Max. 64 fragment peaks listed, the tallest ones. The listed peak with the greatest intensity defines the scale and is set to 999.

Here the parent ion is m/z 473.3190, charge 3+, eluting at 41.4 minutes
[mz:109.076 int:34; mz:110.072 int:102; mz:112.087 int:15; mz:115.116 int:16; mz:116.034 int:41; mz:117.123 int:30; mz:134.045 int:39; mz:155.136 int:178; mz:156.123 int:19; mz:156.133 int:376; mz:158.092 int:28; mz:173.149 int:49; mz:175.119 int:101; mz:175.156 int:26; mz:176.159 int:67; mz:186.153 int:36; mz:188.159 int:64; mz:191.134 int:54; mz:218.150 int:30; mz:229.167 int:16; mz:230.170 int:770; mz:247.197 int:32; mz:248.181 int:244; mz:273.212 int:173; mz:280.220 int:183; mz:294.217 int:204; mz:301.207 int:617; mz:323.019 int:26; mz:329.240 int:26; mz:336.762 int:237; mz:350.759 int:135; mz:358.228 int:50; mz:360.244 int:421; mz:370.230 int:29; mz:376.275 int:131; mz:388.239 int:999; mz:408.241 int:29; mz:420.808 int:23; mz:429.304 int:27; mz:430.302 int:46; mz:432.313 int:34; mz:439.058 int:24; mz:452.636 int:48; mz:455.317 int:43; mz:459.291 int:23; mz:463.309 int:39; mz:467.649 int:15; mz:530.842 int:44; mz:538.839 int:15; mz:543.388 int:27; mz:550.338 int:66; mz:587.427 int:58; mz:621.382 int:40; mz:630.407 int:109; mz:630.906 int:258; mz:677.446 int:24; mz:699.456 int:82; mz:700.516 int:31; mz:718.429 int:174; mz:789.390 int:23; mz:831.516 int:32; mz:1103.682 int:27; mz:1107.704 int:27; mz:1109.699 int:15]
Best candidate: [TMT6plex]-K[TMT6plex]IPASSK[TMT6plex]
Est. probability: 0.90
Also possible: nothing close
Elemental formula: C56[13C]12H119N12[15N]3O16
Precursor mass error: +5.6 ppm
Intensity explained: 24%
Protein match: Abnormal spindle-like microcephaly-associated protein homolog (Aspm, Q8CJ27)
Protein positions: 148-154
Species: Mus musculus
Residues whose order the peaks leave open: none
Assigned peaks:
230.170 tag ion
294.217 b1^2
350.759 b2^2
376.275 y1
463.309 y2
550.338 y3
587.427 b1
621.382 y4
700.516 b2
718.429 y5
831.516 y6

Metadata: This one is from Mus musculus. Recorded for this sample: material: CD4+ T cell blasts; extract: streptavidin affinity purification; mixed: p110δ-AviTag vs control pull-down, unstimulated vs TCR-stimulated. Protease for the digest: trypsin. Fragmentation by HCD; spectra measured on Q Exactive Plus.